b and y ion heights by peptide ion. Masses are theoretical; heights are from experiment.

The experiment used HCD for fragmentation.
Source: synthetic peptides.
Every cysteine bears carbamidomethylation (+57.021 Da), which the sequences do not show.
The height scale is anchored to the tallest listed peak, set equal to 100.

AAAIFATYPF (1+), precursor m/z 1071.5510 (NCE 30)
214.119: 20 "b_3"
263.139: 89 "y_2"
327.203: 51 "b_4"
426.202: 40 "y_3"
474.271: 63 "b_5"
545.308: 66 "b_6"
646.356: 89 "b_7"
809.419: 100 "b_8"

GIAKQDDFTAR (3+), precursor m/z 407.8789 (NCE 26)
171.113: 13 "b_2"
174.106: 1 "y_3(2+)"
175.119: 5 "y_1"
246.156: 12 "y_2"
247.640: 3 "y_4(2+)"
347.204: 40 "y_3"
364.682: 1 "b_7(2+)"
426.696: 1 "y_7(2+)"
490.743: 18 "y_8(2+)"
494.272: 26 "y_4"
498.303: 1 "b_5"
526.262: 100 "y_9(2+)"
609.299: 8 "y_5"
613.330: 3 "b_6"
724.326: 15 "y_6"
728.357: 21 "b_7"
852.385: 38 "y_7"
875.426: 1 "b_8"

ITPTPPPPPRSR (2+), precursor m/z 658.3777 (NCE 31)
175.119: 3 "y_1"
215.139: 5 "b_2"
312.192: 2 "b_3"
355.209: 12 "y_6(2+)"
403.735: 13 "y_7(2+)"
413.239: 2 "b_4"
452.262: 100 "y_8(2+)"
502.785: 3 "y_9(2+)"
551.312: 56 "y_10(2+)"
601.836: 13 "y_11(2+)"
612.358: 3 "y_5"
709.410: 9 "y_6"
806.463: 12 "y_7"
903.516: 24 "y_8"
1004.564: 3 "y_9"
1101.616: 4 "y_10"
1141.636: 1 "b_11"